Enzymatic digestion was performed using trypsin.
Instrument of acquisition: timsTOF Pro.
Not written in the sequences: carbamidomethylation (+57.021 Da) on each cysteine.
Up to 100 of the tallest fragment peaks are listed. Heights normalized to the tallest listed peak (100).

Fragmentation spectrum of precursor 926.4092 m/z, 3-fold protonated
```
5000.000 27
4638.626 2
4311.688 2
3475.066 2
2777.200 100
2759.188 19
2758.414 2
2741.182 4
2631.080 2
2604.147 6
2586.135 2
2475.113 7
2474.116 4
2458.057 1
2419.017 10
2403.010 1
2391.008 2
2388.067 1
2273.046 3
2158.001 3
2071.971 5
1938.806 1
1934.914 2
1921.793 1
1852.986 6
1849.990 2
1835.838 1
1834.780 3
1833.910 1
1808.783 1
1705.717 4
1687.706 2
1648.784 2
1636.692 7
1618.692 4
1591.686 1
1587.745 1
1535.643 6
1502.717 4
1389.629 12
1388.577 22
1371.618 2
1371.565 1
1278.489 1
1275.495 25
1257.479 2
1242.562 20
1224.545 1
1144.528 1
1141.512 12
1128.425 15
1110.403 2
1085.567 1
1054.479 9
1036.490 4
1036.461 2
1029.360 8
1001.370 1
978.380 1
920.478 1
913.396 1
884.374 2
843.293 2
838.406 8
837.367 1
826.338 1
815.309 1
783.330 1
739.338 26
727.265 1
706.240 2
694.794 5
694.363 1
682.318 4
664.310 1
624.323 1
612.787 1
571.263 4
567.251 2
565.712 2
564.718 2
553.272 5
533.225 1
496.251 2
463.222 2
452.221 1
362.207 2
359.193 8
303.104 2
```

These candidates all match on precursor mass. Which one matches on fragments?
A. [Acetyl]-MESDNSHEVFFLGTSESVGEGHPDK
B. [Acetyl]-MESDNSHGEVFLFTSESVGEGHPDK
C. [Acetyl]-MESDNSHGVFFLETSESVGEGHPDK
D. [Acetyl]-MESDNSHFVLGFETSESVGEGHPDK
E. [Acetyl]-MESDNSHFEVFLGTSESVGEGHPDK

B fits best. The matched b and y ions number 25 for A, 33 for B, 26 for C, 26 for D and 25 for E.

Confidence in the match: near certain, 99%
Fragment matches: prec 2777.200, y7 739.338, b11 1275.495, b12 1388.577, y12 1242.562, b10 1128.425, y13 1389.629, y11 1141.512, b22 2419.017, y10 1054.479, y8 838.406, y3 359.193, b9 1029.360, b14 1636.692, y23 2475.113, y24 2604.147, b13 1535.643, y5 553.272, b12 2+ 694.794, y19 2071.971, y14 1502.717, y19 2+ 1036.490, y6 682.318, b14-H2O 1618.692, y11 2+ 571.263, b15-H2O 1705.717, y21 2273.046, a22 2391.008, y4 496.251, b7 843.293, b6 706.240, b11-H2O 1257.479, y24-H2O 2586.135, internal-LFT 362.207, y13-H2O 1371.618, y9 2+ 463.222, b10 2+ 564.718, y10-H2O 1036.461, y18 1934.914, b2 303.104, b24 2631.080, y22 2388.067, y6-H2O 664.310, b17-H2O 1921.793, y12-H2O 1224.545